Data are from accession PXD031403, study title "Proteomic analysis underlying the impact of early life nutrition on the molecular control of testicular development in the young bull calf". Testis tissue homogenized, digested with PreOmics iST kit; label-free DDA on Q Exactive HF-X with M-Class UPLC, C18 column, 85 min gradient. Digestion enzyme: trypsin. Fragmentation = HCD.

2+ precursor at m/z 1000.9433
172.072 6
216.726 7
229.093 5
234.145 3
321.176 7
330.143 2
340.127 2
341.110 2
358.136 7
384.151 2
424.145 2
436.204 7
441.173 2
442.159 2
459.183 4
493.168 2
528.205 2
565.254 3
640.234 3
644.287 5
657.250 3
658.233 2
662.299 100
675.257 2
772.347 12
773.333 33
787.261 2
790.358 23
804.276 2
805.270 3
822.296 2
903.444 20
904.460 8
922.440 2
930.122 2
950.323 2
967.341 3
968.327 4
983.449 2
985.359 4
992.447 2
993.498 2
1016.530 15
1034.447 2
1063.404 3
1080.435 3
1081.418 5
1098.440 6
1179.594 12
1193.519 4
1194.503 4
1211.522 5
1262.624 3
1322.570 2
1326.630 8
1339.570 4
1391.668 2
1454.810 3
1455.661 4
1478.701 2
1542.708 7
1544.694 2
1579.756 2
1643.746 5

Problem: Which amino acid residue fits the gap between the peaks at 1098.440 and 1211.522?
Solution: Spacing 113.082 -> leucine or isoleucine (L/I), residue mass 113.084.

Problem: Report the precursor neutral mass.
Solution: 1999.872 Da, calculated as (m/z − 1.00728) × 2.

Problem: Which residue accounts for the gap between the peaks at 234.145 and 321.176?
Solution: The peaks are 87.031 apart, matching serine (S) with residue mass 87.032.

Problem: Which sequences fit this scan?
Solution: NGGETSEM[Oxidation]YLIQPEDSSK [0.99]

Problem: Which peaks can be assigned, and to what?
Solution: 234.145 y2, 321.176 y3, 436.204 y4, 662.299 y6, 790.358 y7, 903.444 y8, 1016.530 y9, 1179.594 y10, 1326.630 y11, 1455.661 y12, 1542.708 y13, 1643.746 y14, 172.072 b2, 229.093 b3, 358.136 b4, 459.183 b5, 675.257 b7, 822.296 b8, 985.359 b9, 1098.440 b10, 1211.522 b11, 1339.570 b12, 644.287 y6-18, 772.347 y7-18, 773.333 y7-17, 1262.624 y11-64, 1391.668 y12-64, 1478.701 y13-64, 1579.756 y14-64, 340.127 b4-18, 341.110 b4-17, 441.173 b5-18, 442.159 b5-17, 528.205 b6-18, 657.250 b7-18, 658.233 b7-17, 804.276 b8-18, 805.270 b8-17, 967.341 b9-18, 968.327 b9-17, 1034.447 b10-64, 1080.435 b10-18, 1081.418 b10-17, 1193.519 b11-18, 1194.503 b11-17, 1322.570 b12-17, 330.143 a4

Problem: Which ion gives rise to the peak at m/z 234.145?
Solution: The peak at m/z 234.145 comes from y2, that is, the last 2 residues (SK), charge 1+.